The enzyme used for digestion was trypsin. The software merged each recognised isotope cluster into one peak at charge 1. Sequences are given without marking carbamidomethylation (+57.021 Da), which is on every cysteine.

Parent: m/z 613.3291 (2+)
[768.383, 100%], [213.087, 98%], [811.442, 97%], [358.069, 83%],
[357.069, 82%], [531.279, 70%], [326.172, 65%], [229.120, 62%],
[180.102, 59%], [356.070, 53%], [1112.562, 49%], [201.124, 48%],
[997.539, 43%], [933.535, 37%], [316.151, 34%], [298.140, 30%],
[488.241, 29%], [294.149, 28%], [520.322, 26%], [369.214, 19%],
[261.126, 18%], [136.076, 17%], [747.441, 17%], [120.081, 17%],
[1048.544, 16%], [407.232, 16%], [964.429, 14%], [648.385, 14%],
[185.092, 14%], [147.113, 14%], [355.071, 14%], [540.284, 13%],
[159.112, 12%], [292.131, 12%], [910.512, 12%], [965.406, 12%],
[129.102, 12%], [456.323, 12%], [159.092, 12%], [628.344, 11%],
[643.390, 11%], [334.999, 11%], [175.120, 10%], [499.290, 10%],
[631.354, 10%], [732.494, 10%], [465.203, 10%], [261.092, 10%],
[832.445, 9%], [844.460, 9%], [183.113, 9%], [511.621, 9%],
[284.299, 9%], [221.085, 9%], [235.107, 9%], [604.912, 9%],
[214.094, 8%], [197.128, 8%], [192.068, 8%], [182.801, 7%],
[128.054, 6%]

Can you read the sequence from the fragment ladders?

The precursor at m/z 613.3291 with charge 2+ has a neutral mass of 1224.644 Da.

Beginning at water plus a proton (19.018), read the y ions from the C-terminus:
y1 147.113: +128.095 = K
y2 294.149: +147.036 = M(+15.99)
y3 407.232: +113.083 = L/I
y4 520.322: +113.090 = L/I
y5 648.385: +128.063 = Q
y6 811.442: +163.057 = Y
y7 910.512: +99.070 = V
y8 997.539: +87.027 = S
y9 1112.562: +115.023 = D
End of the y ladder to MH+: 113.09 = L/I

The b ladder begins at 1.007 (a proton) and is read from the N-terminus:
b2 229.120: +228.113 = a mass that would fit D + L/I, or E + V, or M + P
b3 316.151: +87.031 = S

Match = IDSVYQLLM[+15.9949]K, mass (calc.) = 1224.642 Da. The ladders do not distinguish L from I.

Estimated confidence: near certain, 99%
Identified fragments: y1 147.11, y2 294.15, y3 407.23, y4 520.32, y5 648.39, y6 811.44, y7 910.51, y8 997.54, y9 1112.56, b2 229.12, b3 316.15, y1-H2O 129.10, y4-CH4SO 456.32, y5-NH3 631.35, y6-CH4SO 747.44, b3-H2O 298.14, a2 201.12, immonium Y 136.08